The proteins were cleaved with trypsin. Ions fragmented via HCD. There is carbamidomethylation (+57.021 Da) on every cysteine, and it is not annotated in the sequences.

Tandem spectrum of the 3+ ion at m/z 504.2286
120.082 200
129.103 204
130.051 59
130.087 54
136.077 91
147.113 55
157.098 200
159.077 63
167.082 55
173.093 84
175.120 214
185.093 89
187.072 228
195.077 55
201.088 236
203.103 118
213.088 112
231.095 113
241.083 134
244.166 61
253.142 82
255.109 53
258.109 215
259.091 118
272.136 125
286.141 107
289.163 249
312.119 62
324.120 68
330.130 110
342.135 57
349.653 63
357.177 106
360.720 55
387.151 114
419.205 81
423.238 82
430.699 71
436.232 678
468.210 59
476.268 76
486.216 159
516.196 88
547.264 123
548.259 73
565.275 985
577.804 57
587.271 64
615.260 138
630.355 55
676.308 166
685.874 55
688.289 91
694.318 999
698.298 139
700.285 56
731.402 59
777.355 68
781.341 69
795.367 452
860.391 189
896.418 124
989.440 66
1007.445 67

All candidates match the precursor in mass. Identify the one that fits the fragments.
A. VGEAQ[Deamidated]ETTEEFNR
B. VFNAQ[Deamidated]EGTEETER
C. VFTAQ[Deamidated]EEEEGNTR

Answer: A (VGEAQ[Deamidated]ETTEEFNR). How many b and y ions match? 12 for A, 1 for B and 1 for C.

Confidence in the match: 0.99
Annotation: 120.082 is imm. F | 129.103 is a2 | 157.098 is b2 | 159.077 is int. GE-CO | 173.093 is int. EA-CO | 175.120 is y1 | 185.093 is int. TT-H2O | 187.072 is int. GE | 201.088 is int. EA | 203.103 is int. TT | 258.109 is int. GEA | 272.136 is y2-NH3 | 286.141 is b3 | 289.163 is y2 | 312.119 is int. EAQ[Deamidated]-H2O | 330.130 is int. EAQ[Deamidated] | 357.177 is b4 | 387.151 is int. GEAQ[Deamidated] | 419.205 is y3-NH3 | 436.232 is y3 | 468.210 is b5-H2O | 486.216 is b5 | 547.264 is y4-H2O | 565.275 is y4 | 587.271 is a6 | 615.260 is b6 | 676.308 is y5-H2O | 694.318 is y5 | 698.298 is b7-H2O | 777.355 is y6-H2O | 795.367 is y6 | 896.418 is y7 | 1007.445 is y8-H2O